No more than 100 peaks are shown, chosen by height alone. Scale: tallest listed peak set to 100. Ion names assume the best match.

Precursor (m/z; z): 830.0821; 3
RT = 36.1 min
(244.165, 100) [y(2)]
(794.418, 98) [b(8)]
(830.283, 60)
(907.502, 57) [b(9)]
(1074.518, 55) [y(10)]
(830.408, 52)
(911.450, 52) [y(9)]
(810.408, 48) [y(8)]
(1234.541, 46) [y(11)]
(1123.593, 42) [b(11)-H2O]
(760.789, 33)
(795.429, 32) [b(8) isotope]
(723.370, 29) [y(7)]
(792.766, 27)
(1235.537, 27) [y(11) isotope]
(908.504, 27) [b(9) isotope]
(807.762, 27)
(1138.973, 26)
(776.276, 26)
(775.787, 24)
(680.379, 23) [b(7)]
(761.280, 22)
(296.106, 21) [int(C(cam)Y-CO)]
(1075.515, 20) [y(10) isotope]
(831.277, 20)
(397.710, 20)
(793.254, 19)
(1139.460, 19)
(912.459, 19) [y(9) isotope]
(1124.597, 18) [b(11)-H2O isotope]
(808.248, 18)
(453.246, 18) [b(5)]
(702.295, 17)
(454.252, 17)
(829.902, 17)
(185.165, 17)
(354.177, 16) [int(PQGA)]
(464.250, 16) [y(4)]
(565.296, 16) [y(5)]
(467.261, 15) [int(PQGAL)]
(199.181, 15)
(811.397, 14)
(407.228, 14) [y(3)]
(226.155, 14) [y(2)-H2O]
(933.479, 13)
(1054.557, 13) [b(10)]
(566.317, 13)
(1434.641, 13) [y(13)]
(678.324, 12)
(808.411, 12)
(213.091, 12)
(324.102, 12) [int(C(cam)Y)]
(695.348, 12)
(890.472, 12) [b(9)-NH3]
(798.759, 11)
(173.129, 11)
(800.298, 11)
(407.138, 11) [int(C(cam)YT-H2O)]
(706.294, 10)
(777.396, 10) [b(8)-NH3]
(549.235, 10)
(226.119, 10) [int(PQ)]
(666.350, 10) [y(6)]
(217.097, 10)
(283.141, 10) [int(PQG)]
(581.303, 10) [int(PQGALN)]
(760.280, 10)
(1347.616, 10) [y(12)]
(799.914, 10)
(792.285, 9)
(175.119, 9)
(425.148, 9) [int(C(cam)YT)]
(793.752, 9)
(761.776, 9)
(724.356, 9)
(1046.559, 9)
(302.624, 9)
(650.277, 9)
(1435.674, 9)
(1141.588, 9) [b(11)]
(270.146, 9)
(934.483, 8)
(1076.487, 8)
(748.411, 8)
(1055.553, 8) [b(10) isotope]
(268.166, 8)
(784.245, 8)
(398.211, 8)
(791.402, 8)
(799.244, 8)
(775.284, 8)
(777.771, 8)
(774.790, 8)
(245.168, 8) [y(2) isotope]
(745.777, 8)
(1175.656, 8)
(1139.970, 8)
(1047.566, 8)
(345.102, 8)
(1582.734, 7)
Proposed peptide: VPQGALNNIFSIC(cam)YTSGTTGYPK
Estimated probability: 0.99
Modifications: carbamidomethylation on C13
Monoisotopic mass: 2487.2104 Da
Mass error: +5.6 ppm
Intensity explained: 53%
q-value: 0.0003
Protein: Long-chain-fatty-acid--CoA ligase (PF3D7_0525100, Q8I3L4)
Protein positions: 230-252
Organism: Plasmodium falciparum
Observed mass: 2487.224 Da

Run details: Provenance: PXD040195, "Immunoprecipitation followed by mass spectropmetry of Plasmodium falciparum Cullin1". The specimen is from Plasmodium falciparum 3D7. Proteolytic enzyme: trypsin. The spectra come from Q Exactive HF, and fragmentation was by HCD.